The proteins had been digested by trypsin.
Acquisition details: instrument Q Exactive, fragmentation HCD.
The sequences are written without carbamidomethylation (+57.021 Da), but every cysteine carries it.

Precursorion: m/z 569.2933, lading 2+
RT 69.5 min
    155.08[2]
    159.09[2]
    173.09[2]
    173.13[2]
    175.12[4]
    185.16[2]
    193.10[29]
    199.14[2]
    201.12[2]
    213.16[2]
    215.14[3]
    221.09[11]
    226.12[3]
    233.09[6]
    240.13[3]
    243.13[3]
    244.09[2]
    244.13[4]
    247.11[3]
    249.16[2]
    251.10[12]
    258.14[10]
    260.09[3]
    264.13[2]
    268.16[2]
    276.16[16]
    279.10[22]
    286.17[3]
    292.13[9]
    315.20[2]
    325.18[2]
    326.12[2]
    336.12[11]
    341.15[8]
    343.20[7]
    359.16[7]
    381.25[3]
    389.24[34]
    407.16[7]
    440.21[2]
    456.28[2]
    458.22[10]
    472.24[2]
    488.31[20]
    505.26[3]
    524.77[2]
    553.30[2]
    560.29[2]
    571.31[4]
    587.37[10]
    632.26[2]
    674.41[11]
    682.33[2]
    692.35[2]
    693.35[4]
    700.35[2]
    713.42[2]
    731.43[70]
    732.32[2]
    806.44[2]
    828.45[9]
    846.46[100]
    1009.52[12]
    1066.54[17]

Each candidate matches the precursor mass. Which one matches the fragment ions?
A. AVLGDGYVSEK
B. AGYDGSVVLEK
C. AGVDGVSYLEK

(B)

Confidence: high, 99%
Annotation:
- 185.16: internal VL-CO
- 193.10: internal GY-CO
- 199.14: internal VV
- 213.16: internal VL
- 215.14: internal LE-CO
- 221.09: internal GY
- 226.12: internal GSV-H2O
- 243.13: internal LE
- 244.13: internal GSV
- 251.10: internal YD-CO
- 258.14: y_2-H2O
- 260.09: internal DGS
- 264.13: a_3
- 268.16: internal SVV-H2O
- 276.16: y_2
- 279.10: internal YD
- 286.17: internal SVV
- 292.13: b_3
- 336.12: internal GYD
- 343.20: internal GSVV
- 359.16: internal DGSV
- 389.24: y_3
- 407.16: b_4
- 488.31: y_4
- 505.26: y_9++
- 524.77: y_10-H2O++
- 560.29: p-H2O++
- 587.37: y_5
- 632.26: b_7-H2O
- 674.41: y_6
- 713.42: y_7-H2O
- 731.43: y_7
- 828.45: y_8-H2O
- 846.46: y_8
- 1009.52: y_9
- 1066.54: y_10